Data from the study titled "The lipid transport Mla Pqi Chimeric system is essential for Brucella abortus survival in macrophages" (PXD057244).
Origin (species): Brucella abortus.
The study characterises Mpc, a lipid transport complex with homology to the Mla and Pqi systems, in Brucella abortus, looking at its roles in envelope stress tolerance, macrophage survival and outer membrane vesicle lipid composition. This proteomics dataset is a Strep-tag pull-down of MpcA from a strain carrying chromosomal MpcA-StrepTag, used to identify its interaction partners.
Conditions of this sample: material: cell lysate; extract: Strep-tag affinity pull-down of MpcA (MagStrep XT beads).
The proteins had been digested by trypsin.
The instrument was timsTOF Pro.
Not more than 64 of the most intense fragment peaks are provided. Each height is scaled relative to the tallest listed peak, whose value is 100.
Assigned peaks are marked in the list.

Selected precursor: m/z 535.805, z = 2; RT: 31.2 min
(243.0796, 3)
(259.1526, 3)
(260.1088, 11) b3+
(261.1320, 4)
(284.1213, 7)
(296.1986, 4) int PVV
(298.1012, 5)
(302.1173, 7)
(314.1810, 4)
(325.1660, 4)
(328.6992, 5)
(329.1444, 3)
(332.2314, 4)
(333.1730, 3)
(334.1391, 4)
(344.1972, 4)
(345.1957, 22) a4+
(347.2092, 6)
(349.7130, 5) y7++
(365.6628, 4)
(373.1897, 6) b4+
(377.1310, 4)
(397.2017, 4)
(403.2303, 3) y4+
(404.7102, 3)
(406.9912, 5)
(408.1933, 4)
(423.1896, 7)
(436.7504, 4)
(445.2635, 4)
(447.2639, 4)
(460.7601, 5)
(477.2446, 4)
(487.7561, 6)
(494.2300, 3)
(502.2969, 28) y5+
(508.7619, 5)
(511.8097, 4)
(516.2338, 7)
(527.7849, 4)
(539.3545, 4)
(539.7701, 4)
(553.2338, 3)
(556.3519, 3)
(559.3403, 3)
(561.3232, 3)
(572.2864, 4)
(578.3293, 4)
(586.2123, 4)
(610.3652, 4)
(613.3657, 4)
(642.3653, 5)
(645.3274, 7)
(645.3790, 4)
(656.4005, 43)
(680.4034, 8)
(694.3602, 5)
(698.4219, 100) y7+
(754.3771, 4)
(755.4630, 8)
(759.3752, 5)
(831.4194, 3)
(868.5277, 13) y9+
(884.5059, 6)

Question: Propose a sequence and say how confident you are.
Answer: AMGIPVVGQAK - confident

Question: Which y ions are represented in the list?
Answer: y4, y5, y7 and y9.

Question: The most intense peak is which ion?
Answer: m/z 698.4219 = y7+; the last 7 residues (PVVGQAK), charge 1+.